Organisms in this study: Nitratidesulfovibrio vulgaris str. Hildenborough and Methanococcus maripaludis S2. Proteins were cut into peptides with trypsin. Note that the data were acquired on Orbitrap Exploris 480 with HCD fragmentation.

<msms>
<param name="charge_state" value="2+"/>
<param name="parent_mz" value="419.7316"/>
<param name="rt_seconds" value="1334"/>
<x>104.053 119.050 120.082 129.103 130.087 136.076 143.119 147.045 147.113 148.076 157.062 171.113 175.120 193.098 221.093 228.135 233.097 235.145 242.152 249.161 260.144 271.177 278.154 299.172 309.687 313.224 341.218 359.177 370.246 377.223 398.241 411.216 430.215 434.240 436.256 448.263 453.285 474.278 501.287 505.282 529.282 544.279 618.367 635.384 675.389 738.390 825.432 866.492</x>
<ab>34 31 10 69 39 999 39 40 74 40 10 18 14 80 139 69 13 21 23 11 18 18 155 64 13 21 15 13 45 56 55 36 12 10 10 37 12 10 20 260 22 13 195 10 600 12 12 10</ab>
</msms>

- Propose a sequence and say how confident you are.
  YGLGAVMK (high, 99%)

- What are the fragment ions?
  147.113 = y1 +K, 278.154 = y2 +M, 377.223 = y3 +V, 448.263 = y4 +A, 505.282 = y5 +G, 618.367 = y6 +L, 309.687 = y6^2, 675.389 = y7 +G, 221.093 = b2 +YG, 129.103 = y1-H2O, 130.087 = y1-NH3, 260.144 = y2-H2O, 193.098 = a2, 411.216 = prec-NH3^2, 143.119 = internal GL-CO, 171.113 = internal GL, 228.135 = internal GLG, 242.152 = internal LGA, 299.172 = internal GLGA, 341.218 = internal LGAV, 359.177 = internal GAVM, 104.053 = imm. M, 136.076 = imm. Y

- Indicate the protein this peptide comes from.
  Protein RecA (recA, P62214, Nitratidesulfovibrio vulgaris), residues 28 to 35.

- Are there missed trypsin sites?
  Zero missed sites.

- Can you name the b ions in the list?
  b2.

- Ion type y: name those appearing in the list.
  y1, y2, y3, y4, y5, y6 and y7.